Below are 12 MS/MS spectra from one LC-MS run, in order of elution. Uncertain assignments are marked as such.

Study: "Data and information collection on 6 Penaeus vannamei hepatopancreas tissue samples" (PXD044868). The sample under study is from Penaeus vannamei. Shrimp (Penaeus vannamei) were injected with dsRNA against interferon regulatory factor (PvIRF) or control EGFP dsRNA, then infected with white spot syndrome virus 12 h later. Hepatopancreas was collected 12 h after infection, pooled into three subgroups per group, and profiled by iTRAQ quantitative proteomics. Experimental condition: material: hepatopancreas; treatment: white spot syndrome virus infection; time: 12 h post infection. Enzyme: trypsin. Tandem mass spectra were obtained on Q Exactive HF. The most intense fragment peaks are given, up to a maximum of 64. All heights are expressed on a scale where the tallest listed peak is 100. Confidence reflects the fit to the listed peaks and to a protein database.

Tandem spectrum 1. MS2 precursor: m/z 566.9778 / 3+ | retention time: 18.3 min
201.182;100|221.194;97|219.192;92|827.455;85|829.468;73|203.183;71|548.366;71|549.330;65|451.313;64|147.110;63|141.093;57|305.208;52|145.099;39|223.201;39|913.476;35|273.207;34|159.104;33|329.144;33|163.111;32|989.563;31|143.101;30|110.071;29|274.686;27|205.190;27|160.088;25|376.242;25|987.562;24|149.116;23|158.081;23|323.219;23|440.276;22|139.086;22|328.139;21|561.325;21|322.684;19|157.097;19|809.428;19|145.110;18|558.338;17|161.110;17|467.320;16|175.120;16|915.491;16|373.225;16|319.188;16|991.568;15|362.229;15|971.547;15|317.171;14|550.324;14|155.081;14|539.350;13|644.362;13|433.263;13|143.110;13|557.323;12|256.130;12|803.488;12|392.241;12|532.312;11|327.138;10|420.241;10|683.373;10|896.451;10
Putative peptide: [iTRAQ8plex]-AGQTM[Oxidation]SPGTPK[iTRAQ8plex]
Probability: 70%
Could also be: none close
Precursor neutral mass: 1697.912 Da
Ions assigned: y1 at 451.313, y2 at 548.366, y2++ at 274.686, y5 at 803.488, b1 at 376.242, b2 at 433.263, b3 at 561.325, b6 at 896.451, b4-H2O at 644.362, intact tag at 305.208

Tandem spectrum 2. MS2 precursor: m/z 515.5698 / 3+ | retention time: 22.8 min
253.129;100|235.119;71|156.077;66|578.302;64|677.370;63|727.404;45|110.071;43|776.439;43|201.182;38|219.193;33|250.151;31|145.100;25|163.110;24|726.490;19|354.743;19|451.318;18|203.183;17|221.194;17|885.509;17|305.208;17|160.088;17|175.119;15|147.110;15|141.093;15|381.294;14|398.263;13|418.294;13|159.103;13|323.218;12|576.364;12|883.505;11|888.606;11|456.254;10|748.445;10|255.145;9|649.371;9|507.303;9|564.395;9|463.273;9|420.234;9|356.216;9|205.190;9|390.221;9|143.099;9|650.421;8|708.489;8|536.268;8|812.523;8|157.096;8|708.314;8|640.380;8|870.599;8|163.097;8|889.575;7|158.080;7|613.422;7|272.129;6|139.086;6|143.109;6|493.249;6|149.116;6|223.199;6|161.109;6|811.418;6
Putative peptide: HVGGAAATGDGDVMMR
Probability: 50%
Could also be: none close
Precursor neutral mass: 1543.688 Da
Ions assigned: y1 at 175.119, y4 at 536.268, y6 at 708.314, b6 at 493.249, immonium H at 110.071

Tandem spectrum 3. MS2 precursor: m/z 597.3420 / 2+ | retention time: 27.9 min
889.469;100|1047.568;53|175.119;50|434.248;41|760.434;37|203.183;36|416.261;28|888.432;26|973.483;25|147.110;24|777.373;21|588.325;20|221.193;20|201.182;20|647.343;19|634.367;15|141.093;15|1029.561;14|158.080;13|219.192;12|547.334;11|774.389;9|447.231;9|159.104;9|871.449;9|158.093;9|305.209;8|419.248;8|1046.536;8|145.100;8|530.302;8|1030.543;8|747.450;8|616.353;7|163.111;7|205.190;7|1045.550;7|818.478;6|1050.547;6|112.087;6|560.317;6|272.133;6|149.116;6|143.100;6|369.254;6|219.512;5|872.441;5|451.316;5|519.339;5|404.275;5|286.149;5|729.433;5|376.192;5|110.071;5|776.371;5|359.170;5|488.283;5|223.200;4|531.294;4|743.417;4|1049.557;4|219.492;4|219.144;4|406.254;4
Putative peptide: [iTRAQ8plex]-ELSLASNR
Probability: 99%
Could also be: none close
Precursor neutral mass: 1192.669 Da
Order taken from the database: S6-N7
Ions assigned: y1 at 175.119, y3 at 376.192, y4 at 447.231, y5 at 560.317, y6 at 647.343, y7 at 760.434, b1 at 434.248, b2 at 547.334, b3 at 634.367, b4 at 747.450, b5 at 818.478, y1-NH3 at 158.093, y2-NH3 at 272.133, y3-NH3 at 359.170, y7-NH3 at 743.417, b3-H2O at 616.353, b4-H2O at 729.433, a1 at 406.254, a2 at 519.339, p-H2O++ at 588.325, immonium R-NH3 at 112.087, intact tag at 305.209

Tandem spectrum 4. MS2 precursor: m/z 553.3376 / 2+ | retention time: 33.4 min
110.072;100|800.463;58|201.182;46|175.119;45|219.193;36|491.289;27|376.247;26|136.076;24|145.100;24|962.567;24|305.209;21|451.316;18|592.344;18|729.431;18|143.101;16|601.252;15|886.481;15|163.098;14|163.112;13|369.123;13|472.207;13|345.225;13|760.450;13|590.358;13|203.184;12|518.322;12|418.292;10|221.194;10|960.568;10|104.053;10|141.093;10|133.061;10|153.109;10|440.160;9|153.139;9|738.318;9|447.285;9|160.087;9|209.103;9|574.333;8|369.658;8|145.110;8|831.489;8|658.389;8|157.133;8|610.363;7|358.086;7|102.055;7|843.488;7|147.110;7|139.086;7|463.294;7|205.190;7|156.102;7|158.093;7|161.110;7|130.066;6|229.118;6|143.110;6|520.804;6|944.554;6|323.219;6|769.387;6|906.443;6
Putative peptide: [iTRAQ8plex]-AAALEAVR via the M+1 peak
Probability: 98%
Could also be: none close
Precursor neutral mass: 1104.661 Da (M+1 peak)
Order taken from the database: L4-E5
Ions assigned: y1 at 175.119, y3 at 345.225, y6 at 658.389, y7 at 729.431, b1 at 376.247, b2 at 447.285, b3 at 518.322, b5 at 760.450, b6 at 831.489, y1-NH3 at 158.093, immonium E at 102.055

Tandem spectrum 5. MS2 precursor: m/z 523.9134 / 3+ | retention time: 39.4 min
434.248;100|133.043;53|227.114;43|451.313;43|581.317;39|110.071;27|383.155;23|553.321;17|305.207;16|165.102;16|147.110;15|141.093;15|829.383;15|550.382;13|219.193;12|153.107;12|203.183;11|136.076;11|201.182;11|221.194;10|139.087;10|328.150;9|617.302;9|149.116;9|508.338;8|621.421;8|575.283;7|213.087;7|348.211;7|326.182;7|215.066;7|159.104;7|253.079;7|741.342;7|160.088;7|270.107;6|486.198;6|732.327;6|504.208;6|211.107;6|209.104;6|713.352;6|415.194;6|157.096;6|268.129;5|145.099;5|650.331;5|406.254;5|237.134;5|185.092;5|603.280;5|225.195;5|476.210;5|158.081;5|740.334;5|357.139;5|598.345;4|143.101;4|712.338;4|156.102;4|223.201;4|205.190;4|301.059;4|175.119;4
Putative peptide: [iTRAQ8plex]-EFC[Carbamidomethyl]PDGSFVHA
Probability: 99%
Could also be: none close
Precursor neutral mass: 1568.718 Da
Order taken from the database: G6-F8, H10-A11
Ions assigned: y2 at 227.114, y3 at 326.182, y6 at 617.302, y7 at 732.327, y8 at 829.383, y8++ at 415.194, b1 at 434.248, b2 at 581.317, b3 at 741.342, y2-H2O at 209.104, y9-H2O++ at 486.198, a1 at 406.254, a2 at 553.321, a3 at 713.352, internal-PDG at 270.107, internal-PDGS at 357.139, internal-PDGSF at 504.208, immonium H at 110.071, immonium C(cam) at 133.043

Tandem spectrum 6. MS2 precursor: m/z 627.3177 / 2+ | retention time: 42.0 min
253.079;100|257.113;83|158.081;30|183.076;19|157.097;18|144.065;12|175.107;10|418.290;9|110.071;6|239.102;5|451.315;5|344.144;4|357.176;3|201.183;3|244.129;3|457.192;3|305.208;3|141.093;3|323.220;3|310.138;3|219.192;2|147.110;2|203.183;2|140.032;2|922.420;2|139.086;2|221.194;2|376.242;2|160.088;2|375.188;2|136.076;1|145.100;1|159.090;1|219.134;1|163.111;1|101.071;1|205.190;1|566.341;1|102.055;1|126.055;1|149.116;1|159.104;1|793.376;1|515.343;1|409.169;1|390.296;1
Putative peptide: [iTRAQ8plex]-MDGGQEISL
Probability: 45%
Could also be: none close
Precursor neutral mass: 1252.621 Da
Ions assigned: y2 at 219.134, b5 at 793.376, b6 at 922.420, immonium Q at 101.071, immonium E at 102.055

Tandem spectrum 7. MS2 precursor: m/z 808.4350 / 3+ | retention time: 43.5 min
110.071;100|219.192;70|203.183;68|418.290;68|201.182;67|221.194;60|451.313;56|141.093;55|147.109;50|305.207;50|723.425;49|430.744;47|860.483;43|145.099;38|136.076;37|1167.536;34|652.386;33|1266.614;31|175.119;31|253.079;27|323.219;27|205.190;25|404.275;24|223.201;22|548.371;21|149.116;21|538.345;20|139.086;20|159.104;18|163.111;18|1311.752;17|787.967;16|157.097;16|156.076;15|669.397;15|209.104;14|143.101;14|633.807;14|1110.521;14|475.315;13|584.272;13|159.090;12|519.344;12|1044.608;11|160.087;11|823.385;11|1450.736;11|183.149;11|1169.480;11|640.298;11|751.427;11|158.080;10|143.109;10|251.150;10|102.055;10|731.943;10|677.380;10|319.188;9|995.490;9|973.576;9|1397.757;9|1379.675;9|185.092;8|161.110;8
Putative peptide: [iTRAQ8plex]-ITTMEDDGVLAIHANSK[iTRAQ8plex]
Probability: 99%
Could also be: none close
Precursor neutral mass: 2422.283 Da
Order taken from the database: T3-M4, E5-D6
Ions assigned: y1 at 451.313, y2 at 538.345, y3 at 652.386, y4 at 723.425, y5 at 860.483, y5++ at 430.744, y6 at 973.576, y7 at 1044.608, b1 at 418.290, b2 at 519.344, b4 at 751.427, b6 at 995.490, b7 at 1110.521, b8 at 1167.536, b9 at 1266.614, b10 at 1379.675, b11 at 1450.736, immonium E at 102.055, immonium H at 110.071

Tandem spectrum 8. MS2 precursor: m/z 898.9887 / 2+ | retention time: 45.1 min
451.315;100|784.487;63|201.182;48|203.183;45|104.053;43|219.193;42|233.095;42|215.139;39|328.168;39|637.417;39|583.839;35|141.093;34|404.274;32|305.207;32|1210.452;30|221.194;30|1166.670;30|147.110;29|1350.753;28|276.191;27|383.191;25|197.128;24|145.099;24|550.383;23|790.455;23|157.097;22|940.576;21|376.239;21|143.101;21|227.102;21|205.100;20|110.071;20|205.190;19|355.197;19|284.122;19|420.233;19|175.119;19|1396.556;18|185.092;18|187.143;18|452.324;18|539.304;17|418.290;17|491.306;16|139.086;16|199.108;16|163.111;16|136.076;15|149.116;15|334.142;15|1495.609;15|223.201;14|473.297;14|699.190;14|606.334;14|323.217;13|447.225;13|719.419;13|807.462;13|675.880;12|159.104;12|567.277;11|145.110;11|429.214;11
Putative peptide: LTMTPSPEGVFSVK[iTRAQ8plex]
Probability: 99%
Could also be: none close
Precursor neutral mass: 1795.963 Da
Order taken from the database: L1-T2, M3-T4, P5-S6, P7-E8, G9-V10
Ions assigned: y1 at 451.315, y2 at 550.383, y3 at 637.417, y4 at 784.487, y6 at 940.576, y8 at 1166.670, y8++ at 583.839, y10 at 1350.753, y10++ at 675.880, b2 at 215.139, b4 at 447.225, b2-H2O at 197.128, b3-H2O at 328.168, b4-H2O at 429.214, a2 at 187.143, internal-PEG at 284.122, internal-TMT at 334.142, internal-TPSP at 383.191, internal-PSPEGV at 567.277, immonium M at 104.053

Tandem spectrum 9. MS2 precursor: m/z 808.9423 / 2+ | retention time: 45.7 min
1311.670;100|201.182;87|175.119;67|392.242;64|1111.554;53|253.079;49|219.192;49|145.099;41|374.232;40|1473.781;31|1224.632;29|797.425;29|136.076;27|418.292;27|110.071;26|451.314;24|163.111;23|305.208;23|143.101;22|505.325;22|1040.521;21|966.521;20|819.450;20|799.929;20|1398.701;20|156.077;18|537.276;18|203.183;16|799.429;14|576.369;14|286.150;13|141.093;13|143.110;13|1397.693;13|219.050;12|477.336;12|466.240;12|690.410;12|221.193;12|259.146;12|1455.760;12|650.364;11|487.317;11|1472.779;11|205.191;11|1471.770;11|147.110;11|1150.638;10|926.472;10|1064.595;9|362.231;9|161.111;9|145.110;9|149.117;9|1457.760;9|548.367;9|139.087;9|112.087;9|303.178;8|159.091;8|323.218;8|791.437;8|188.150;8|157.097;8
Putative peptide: [iTRAQ8plex]-SIANEFLAYQR via the M+1 peak
Probability: 99%
Could also be: none close
Precursor neutral mass: 1615.870 Da (M+1 peak)
Order taken from the database: none
Ions assigned: y1 at 175.119, y2 at 303.178, y3 at 466.240, y4 at 537.276, y5 at 650.364, y6 at 797.425, y7 at 926.472, y8 at 1040.521, y9 at 1111.554, y10 at 1224.632, b1 at 392.242, b2 at 505.325, b3 at 576.369, b4 at 690.410, b5 at 819.450, b6 at 966.521, b8 at 1150.638, y2-NH3 at 286.150, b2-H2O at 487.317, a2 at 477.336, a3 at 548.367, p-H2O++ at 799.429, p-NH3++ at 799.929, immonium R-NH3 at 112.087, immonium Y at 136.076

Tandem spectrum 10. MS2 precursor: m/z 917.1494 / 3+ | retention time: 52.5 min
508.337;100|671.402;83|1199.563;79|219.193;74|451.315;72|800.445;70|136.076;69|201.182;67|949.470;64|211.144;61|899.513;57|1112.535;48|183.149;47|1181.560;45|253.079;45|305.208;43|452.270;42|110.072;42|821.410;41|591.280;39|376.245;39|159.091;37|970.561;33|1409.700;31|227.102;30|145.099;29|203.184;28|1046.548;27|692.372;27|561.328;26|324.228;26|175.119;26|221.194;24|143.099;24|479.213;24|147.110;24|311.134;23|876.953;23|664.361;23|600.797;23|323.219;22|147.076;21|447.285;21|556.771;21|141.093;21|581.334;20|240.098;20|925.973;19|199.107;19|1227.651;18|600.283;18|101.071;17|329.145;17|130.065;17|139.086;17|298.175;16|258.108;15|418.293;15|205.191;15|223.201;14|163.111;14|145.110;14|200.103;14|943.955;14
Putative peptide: [iTRAQ8plex]-AANMEQYSPLIEQAVEYGK[iTRAQ8plex]
Probability: 99%
Could also be: none close
Precursor neutral mass: 2748.426 Da
Order taken from the database: P9-L10, E12-A14
Ions assigned: y1 at 451.315, y2 at 508.337, y3 at 671.402, y4 at 800.445, y5 at 899.513, y8 at 1227.651, b1 at 376.245, b2 at 447.285, b3 at 561.328, b4 at 692.372, b5 at 821.410, b6 at 949.470, b7 at 1112.535, b8 at 1199.563, b10 at 1409.700, b8-H2O at 1181.560, internal-PL-CO at 183.149, internal-QA at 200.103, internal-PL at 211.144, internal-EQ-H2O at 240.098, internal-EQ at 258.108, internal-SPL at 298.175, internal-EQA-H2O at 311.134, internal-PLI at 324.228, internal-EQA at 329.145, immonium Q at 101.071, immonium Y at 136.076

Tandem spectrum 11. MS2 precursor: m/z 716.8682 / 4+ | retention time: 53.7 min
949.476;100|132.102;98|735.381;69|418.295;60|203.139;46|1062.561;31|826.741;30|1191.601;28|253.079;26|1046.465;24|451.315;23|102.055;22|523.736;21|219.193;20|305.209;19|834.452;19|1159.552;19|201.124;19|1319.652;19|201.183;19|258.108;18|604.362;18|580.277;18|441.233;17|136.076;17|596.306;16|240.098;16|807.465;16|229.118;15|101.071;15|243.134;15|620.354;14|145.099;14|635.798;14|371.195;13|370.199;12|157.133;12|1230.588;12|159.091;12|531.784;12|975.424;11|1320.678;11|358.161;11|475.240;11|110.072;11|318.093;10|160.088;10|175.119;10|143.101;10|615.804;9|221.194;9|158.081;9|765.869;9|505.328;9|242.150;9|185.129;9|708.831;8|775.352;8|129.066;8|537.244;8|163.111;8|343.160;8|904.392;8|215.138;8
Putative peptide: [iTRAQ8plex]-LSDDVDLEQIAAETHGHVGADLAAL
Probability: 99%
Could also be: none close
Precursor neutral mass: 2863.444 Da
Order taken from the database: I10-D21, L22-A23
Ions assigned: y1 at 132.102, y2 at 203.139, b1 at 418.295, b2 at 505.328, b3 at 620.354, b4 at 735.381, b5 at 834.452, b6 at 949.476, b7 at 1062.561, b8 at 1191.601, b9 at 1319.652, b21+++ at 826.741, y2-H2O at 185.129, b21-H2O++ at 1230.588, internal-GA at 129.066, internal-DL-CO at 201.124, internal-LE-CO at 215.138, internal-DL at 229.118, internal-EQ-H2O at 240.098, internal-QI at 242.150, internal-LE at 243.134, internal-EQ at 258.108, internal-SDD at 318.093, internal-VGAD at 343.160, internal-DLE at 358.161, internal-LEQ at 371.195, immonium Q at 101.071, immonium E at 102.055, immonium H at 110.072

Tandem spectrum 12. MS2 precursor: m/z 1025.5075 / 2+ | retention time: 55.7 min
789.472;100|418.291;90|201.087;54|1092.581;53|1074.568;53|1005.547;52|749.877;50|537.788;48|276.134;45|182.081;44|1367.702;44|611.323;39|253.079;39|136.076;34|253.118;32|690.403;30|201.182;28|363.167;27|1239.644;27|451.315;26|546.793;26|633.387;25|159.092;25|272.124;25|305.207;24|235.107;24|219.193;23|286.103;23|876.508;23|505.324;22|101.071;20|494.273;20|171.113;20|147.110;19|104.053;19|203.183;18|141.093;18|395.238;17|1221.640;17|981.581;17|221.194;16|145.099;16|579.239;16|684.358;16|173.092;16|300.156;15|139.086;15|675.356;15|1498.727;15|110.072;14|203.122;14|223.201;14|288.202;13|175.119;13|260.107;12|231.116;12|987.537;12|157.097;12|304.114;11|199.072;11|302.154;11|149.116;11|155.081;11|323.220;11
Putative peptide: [iTRAQ8plex]-LSQGVSESFQMVAEAY
Probability: 99%
Could also be: none close
Precursor neutral mass: 2049.000 Da
Order taken from the database: V12-E14
Ions assigned: y1 at 182.081, y2 at 253.118, b1 at 418.291, b2 at 505.324, b3 at 633.387, b4 at 690.403, b5 at 789.472, b6 at 876.508, b7 at 1005.547, b8 at 1092.581, b9 at 1239.644, b10 at 1367.702, b11 at 1498.727, y2-H2O at 235.107, b7-H2O at 987.537, b8-H2O at 1074.568, b9-H2O at 1221.640, internal-GV at 157.097, internal-VA at 171.113, internal-AE-CO at 173.092, internal-AE at 201.087, internal-MV-CO at 203.122, internal-MV at 231.116, internal-QM at 260.107, internal-AEA at 272.124, internal-FQ at 276.134, internal-SES-H2O at 286.103, internal-VAE at 300.156, internal-MVA at 302.154, internal-SES at 304.114, internal-SFQ at 363.167, immonium Q at 101.071, immonium M at 104.053, immonium Y at 136.076